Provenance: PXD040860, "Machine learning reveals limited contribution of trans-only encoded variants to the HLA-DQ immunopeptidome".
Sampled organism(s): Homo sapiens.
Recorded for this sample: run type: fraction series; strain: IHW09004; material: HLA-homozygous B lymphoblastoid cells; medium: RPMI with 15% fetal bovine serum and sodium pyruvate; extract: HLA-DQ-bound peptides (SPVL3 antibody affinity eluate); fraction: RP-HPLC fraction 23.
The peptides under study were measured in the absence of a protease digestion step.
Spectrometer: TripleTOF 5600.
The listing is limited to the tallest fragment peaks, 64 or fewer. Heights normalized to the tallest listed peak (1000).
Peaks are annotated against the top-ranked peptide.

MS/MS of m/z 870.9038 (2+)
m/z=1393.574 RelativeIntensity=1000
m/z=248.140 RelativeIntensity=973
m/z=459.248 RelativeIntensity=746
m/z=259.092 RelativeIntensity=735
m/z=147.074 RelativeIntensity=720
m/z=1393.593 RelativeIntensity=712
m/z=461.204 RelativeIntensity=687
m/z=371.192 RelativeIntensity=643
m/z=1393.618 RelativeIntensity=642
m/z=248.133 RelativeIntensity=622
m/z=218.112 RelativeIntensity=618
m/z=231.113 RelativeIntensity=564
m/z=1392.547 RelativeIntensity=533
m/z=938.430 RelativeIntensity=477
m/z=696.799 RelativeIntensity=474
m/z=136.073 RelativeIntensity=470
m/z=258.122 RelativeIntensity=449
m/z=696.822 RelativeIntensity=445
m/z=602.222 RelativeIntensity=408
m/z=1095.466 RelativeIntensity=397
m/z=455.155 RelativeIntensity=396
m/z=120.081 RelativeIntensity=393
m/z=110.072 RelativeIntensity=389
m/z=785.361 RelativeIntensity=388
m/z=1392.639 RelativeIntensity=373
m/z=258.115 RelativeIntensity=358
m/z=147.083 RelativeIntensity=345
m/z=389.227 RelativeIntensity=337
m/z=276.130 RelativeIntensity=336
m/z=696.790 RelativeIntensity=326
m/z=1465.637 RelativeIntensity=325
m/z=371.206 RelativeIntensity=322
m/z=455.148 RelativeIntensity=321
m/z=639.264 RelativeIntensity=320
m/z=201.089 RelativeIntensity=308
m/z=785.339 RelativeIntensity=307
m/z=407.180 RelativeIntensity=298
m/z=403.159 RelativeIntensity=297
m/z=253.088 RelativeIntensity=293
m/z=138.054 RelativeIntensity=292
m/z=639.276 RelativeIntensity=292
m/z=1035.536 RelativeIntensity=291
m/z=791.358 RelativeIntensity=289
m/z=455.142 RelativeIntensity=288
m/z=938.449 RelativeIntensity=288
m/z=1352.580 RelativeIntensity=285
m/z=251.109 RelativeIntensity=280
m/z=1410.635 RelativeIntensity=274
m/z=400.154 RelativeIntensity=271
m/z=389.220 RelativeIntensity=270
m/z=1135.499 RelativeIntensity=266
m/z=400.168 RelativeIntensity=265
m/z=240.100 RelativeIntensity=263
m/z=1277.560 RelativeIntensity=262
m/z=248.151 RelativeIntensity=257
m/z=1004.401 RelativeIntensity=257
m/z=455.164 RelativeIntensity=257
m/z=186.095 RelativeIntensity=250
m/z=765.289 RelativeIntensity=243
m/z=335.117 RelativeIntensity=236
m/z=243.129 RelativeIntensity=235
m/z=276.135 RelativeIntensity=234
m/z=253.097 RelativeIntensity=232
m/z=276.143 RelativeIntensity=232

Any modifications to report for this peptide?
No modification to report.

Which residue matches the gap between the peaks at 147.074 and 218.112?
The spacing comes out at 71.038. That corresponds to alanine (A), residue mass 71.037.

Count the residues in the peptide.
14 amino acid residues.

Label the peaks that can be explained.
{"147.074": "y1 +Q", "218.112": "y2 +A", "785.339": "y7", "1095.466": "y9 +YF", "1352.580": "y11 +EQ", "1465.637": "y12 +L", "276.135": "b2 +QF", "389.220": "b3 +L", "1410.635": "b11", "201.089": "y2-NH3", "258.122": "b2-H2O", "371.206": "b3-H2O", "791.358": "b6-H2O", "938.449": "b7-H2O", "1277.560": "b10-H2O", "639.276": "b10-H2O(2+)", "1392.547": "b11-H2O", "1393.574": "b11-NH3", "696.799": "b11-H2O(2+)", "248.140": "a2", "371.192": "int(LEQ)", "400.154": "int(FHD)", "455.148": "int(HDSD)", "110.072": "imm. H", "120.081": "imm. F", "136.073": "imm. Y"}

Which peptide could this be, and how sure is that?
QFLEQYFHDSDLAQ
Estimated confidence: near certain

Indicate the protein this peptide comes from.
Tripeptidyl-peptidase 1 (TPP1, O14773), residues 229 to 242.

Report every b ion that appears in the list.
b2, b3 and b11.

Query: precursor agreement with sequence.
m/z (calc) = 870.8968; error = +8.0 ppm.